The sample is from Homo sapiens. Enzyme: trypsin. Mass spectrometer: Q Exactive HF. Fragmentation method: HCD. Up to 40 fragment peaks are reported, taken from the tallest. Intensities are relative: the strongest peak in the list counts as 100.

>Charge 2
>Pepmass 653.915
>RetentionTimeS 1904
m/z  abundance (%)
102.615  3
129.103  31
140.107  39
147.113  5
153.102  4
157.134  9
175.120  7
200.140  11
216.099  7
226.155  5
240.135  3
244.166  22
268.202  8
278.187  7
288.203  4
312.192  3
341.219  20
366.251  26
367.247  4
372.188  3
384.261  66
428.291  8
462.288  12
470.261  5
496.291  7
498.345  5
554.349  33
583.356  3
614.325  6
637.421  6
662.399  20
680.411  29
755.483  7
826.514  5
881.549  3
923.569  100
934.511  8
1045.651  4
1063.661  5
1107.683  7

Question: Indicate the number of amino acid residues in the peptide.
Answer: 12 amino acid residues.

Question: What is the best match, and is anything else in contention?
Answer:
- AKK(prop)PAGAAKK(prop)PK - 90%

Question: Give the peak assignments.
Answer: [(129.103, "y1-H2O+"), (147.113, "y1+"), (200.140, "b2+"), (226.155, "y2-H2O+"), (244.166, "y2+"), (341.219, "y6-NH3++"), (366.251, "b3-H2O+"), (384.261, "b3+"), (428.291, "y3+"), (462.288, "y9++"), (496.291, "PAGAAK internal"), (554.349, "y10++"), (662.399, "b7-H2O+"), (680.411, "b7+"), (755.483, "y7+"), (826.514, "y8+"), (923.569, "y9+"), (1045.651, "b10-H2O+"), (1063.661, "b10+"), (1107.683, "y10+")]

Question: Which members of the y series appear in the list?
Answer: y1, y2, y3, y7, y8, y9 and y10.

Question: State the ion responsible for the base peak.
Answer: It is y9+ at m/z 923.569: the last 9 residues (PAGAAKKPK), charge 1+.